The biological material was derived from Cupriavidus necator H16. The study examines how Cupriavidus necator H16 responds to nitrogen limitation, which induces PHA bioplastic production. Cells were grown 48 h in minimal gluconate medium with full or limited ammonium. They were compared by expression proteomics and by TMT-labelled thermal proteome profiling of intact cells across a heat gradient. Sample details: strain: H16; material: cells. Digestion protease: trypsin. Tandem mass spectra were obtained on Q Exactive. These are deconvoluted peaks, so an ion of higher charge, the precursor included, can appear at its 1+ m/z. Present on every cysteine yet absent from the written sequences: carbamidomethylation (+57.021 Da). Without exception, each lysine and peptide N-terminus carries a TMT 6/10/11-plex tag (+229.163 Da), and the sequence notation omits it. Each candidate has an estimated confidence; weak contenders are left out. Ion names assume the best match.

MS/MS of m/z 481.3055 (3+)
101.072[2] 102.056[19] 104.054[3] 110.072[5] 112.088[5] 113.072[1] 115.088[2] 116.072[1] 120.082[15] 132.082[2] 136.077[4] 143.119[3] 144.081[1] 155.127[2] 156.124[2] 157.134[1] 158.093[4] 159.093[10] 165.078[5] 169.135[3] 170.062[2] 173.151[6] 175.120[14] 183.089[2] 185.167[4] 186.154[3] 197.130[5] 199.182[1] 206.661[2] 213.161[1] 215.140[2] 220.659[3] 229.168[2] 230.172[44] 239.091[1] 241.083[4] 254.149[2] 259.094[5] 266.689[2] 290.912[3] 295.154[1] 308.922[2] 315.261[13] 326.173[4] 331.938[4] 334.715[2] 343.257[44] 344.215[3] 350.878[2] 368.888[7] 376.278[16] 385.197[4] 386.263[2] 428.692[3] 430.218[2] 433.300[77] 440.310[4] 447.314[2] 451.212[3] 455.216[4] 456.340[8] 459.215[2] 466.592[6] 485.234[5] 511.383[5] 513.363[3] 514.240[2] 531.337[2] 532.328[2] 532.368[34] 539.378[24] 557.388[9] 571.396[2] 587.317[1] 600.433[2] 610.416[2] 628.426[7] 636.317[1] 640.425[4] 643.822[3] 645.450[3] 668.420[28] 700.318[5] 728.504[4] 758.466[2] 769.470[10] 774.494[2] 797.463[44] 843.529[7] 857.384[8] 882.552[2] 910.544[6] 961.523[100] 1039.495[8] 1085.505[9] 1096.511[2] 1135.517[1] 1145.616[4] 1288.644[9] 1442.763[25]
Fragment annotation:
y1+ +K	376.278
y2+ +G	433.300
y3+ +V	532.368
y3++	266.689
y4+ +L	645.450
y5+ +E	774.494
b1+ +L	343.257
b2+ +P	440.310
b3+ +V	539.378
b4+ +E	668.420
b5+ +E	797.463
b6+ +L	910.544
y4-NH3+	628.426
a1+	315.261
a3+	511.383
a4+	640.425
a5+	769.470
a6+	882.552
internal PVE	326.173
internal PVEE	455.216
immonium E	102.056
cleaved tag	230.172
Best hit: LPVEELVGK
Conf.: 0.99
Not ruled out: none close
Modified residues: only the fixed ones | Elemental formula: C61[13C]8H118N12[15N]2O18 | Calculated mass: 1440.8958 Da | Backbone bonds with an ion: 8 of 8 | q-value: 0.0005 | Protein: DNA gyrase subunit B (gyrB, Q0KFR6) | Protein positions: 375-383 | Protein's organism: Cupriavidus necator